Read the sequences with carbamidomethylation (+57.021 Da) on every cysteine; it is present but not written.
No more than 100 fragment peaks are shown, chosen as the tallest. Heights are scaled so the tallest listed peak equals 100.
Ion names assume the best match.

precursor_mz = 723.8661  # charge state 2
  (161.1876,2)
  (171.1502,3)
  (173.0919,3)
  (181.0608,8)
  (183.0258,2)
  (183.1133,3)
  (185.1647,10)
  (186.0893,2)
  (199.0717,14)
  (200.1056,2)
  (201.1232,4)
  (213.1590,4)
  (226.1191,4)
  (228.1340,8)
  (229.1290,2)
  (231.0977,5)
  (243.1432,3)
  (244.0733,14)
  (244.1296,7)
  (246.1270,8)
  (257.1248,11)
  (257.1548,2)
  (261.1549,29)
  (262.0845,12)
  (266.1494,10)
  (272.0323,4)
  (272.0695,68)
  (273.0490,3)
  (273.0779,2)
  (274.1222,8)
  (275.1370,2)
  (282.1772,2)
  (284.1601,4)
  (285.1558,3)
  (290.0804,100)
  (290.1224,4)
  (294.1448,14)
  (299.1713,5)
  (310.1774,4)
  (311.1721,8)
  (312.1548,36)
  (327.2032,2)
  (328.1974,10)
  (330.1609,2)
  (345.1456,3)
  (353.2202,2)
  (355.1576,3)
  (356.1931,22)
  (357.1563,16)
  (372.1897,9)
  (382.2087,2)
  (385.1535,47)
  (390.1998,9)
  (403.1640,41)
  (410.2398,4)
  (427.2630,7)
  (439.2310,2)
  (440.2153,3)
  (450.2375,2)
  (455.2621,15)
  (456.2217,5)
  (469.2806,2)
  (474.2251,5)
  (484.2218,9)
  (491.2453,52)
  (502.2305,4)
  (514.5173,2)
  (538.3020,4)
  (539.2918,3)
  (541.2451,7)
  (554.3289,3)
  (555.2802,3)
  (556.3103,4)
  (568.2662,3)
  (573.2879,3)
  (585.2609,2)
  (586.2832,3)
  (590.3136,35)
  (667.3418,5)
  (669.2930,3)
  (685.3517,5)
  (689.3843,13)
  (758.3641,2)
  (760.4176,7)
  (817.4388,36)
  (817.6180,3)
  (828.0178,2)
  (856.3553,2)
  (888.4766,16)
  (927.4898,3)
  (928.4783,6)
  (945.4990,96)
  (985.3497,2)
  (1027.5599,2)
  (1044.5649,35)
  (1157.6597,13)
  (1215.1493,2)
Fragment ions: 290.0804 b2 | 945.4990 y10 | 272.0695 b2-H2O | 491.2453 y4 | 385.1535 b3-H2O | 403.1640 b3 | 817.4388 y8 | 1044.5649 y11 | 590.3136 y5 | 261.1549 y2 | 888.4766 y9 | 689.3843 y6 | 1157.6597 y12 | 262.0845 a2 | 257.1248 internal GAGA | 185.1647 internal LV-CO | 484.2218 b4-H2O | 390.1998 y3 | 372.1897 y3-H2O | 274.1222 internal CL | 246.1270 internal CL-CO | 228.1340 internal VGA | 541.2451 b5-H2O | 760.4176 y7 | 244.1296 y2-NH3 | 928.4783 y10-NH3 | 231.0977 internal TE | 299.1713 internal AGAV | 213.1590 internal LV | 201.1232 internal VT | 502.2305 b4 | 183.1133 internal VT-H2O | 927.4898 y10-H2O | 243.1432 y2-H2O | 573.2879 y5-NH3 | 285.1558 internal VGAG | 327.2032 internal GAVV
Peptide call: ECLVGAGAVVTENK 0.99
PTMs: only the fixed ones
Error: -0.5 ppm
Share of listed intensity explained: 70%
Precursor neutral mass: 1445.718 Da

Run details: Taxonomy: Cupriavidus metallidurans CH34. Ultrasonication, ultracentrifugation into soluble and membrane fractions, SP3 digestion with trypsin/Lys-C, C18 cleanup; 180 min nanoLC gradient, Orbitrap Exploris 480 with FAIMS, label-free. The sample: medium: Tris-buffered mineral salt medium with sodium gluconate. The proteins had been digested by trypsin. Instrument = Orbitrap Exploris 480; fragmentation = HCD.